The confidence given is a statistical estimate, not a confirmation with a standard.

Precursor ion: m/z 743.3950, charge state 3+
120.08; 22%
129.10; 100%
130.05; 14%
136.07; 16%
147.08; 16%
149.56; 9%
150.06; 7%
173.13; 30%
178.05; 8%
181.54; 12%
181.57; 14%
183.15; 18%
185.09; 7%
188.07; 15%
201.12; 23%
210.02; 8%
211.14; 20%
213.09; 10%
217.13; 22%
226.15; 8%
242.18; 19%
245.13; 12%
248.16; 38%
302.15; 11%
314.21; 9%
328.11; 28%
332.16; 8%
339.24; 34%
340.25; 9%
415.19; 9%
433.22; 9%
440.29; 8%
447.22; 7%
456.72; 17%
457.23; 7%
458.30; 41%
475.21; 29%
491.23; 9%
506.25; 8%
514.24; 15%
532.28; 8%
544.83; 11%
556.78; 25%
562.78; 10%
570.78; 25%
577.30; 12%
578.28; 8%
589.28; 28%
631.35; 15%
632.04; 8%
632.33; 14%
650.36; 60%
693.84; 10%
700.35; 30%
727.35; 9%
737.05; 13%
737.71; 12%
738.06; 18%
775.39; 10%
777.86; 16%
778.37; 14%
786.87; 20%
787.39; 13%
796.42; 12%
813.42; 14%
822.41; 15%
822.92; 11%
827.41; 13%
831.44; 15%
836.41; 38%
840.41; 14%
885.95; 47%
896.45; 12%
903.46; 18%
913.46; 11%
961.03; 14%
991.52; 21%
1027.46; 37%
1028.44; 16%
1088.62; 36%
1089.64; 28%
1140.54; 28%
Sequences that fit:
1) GRTC[Carbamidomethyl]PKPDDLPFSTVVPLKT: 0.90
Elemental formula: C99H162N26O30S
Monoisotopic mass: 2227.1671 Da
Precursor mass error: -1.8 ppm
Intensity explained: 44%
Bond coverage: 9 of 19
Organism: Homo sapiens
Stretches of unproven order: G1-C4, P5-K6, P7-D8, P11-T14, P17-L18, K19-T20
Ion assignments:
248.16,y2 +KT
458.30,y4 +PL
1088.62,y10
544.83,y10(2+)
475.21,b4
700.35,b6 +PK
456.72,b8(2+) +PD
1027.46,b9 +D
514.24,b9(2+)
1140.54,b10 +L
570.78,b10(2+)
786.87,b14(2+)
836.41,b15(2+) +V
885.95,b16(2+) +V
440.29,y4-H2O
650.36,y12-NH3(2+)
727.35,b13-H2O(2+)
777.86,b14-H2O(2+)
778.37,b14-NH3(2+)
827.41,b15-H2O(2+)
447.22,a4
737.71,precursor-NH3(3+)
328.11,internal PDD
339.24,internal PLK
532.28,internal PFSTV
631.35,internal PFSTVV
120.08,immonium F

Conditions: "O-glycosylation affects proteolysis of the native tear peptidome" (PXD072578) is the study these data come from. Source species: Homo sapiens. Experimental condition: material: tear fluid; extract: endogenous peptides (10 kDa filtrate). The peptides were analyzed without enzymatic digestion. Data were collected with HCD fragmentation on Orbitrap Eclipse.